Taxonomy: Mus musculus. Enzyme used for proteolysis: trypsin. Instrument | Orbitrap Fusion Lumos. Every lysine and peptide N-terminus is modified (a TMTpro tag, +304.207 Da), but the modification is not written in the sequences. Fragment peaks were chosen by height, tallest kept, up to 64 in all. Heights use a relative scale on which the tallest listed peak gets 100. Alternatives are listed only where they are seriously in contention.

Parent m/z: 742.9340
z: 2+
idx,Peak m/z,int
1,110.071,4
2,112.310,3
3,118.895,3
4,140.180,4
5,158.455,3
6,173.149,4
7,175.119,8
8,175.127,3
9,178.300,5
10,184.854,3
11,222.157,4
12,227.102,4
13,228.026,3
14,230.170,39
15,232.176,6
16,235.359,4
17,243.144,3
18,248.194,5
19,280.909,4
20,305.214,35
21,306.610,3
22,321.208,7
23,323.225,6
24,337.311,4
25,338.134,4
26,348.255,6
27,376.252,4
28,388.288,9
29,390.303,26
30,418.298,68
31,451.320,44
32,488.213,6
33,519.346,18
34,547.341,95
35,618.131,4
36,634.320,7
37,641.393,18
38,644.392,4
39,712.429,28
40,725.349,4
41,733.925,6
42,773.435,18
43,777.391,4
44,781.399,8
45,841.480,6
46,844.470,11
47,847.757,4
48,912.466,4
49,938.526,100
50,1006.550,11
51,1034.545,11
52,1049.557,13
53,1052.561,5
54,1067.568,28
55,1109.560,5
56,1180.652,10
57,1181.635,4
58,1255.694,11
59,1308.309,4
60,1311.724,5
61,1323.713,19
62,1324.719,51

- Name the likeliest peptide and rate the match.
  LEPEAW[Trp->Kynurenin]K
How sure: 90%

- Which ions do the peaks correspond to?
  227.102 -> int(EP), 305.214 -> intact tag, 390.303 -> a1, 418.298 -> b1, 451.320 -> y1, 488.213 -> int(PEAW[Trp->Kynurenin]), 519.346 -> a2, 547.341 -> b2, 641.393 -> y2, 644.392 -> b3, 712.429 -> y3, 733.925 -> parent-H2O++, 773.435 -> b4, 841.480 -> y4, 844.470 -> b5, 938.526 -> y5, 1006.550 -> a6, 1034.545 -> b6, 1049.557 -> y6-H2O, 1067.568 -> y6

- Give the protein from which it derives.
  Phosphatidylinositol transfer protein alpha isoform (Pitpna, P53810), residues 129 to 135.

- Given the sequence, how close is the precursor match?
  The error is +0.2 ppm, given a calculated m/z of 742.9339.